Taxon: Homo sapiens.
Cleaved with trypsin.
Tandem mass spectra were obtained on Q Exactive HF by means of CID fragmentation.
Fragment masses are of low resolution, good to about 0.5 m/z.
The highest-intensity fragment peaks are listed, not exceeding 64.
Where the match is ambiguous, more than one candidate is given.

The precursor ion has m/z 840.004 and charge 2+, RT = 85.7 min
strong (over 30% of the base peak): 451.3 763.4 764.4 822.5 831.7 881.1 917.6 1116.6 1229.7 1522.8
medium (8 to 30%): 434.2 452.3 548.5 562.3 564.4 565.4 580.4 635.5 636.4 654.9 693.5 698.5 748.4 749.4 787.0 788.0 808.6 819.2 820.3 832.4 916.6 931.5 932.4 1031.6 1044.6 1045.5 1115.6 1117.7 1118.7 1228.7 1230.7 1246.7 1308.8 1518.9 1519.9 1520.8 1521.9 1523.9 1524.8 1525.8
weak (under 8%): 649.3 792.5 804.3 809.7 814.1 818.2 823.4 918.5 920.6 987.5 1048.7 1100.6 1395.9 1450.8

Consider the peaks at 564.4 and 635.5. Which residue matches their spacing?
That is a gap of 71.1, so it matches alanine (A) (residue mass 71.0).

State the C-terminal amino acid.
Lysine (K).

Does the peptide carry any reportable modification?
Yes, the peptide is modified: a TMTpro tag on the N-terminus and a TMTpro tag on K10.

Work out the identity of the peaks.
434.2 (b1) | 451.3 (y1) | 452.3 (y1 isotope) | 562.3 (b2) | 564.4 (y2) | 635.5 (y3) | 649.3 (b3) | 748.4 (y4) | 763.4 (b4) | 832.4 (a5) | 916.6 (y6) | 931.5 (b6) | 1044.6 (b7) | 1100.6 (y8-NH3) | 1115.6 (b8) | 1117.7 (y8) | 1228.7 (b9)

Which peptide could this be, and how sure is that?
(+304.21)-EQSNPALAIK(+304.21)
ID confidence: secure

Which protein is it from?
Cyclin-dependent kinase 7 (CDK7, P50613), residues 319 to 328.

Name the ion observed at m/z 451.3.
m/z 451.3, ion y1, the last residue (K), charge 1+.

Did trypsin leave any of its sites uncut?
There are none.

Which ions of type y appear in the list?
y1, y2, y3, y4, y6 and y8.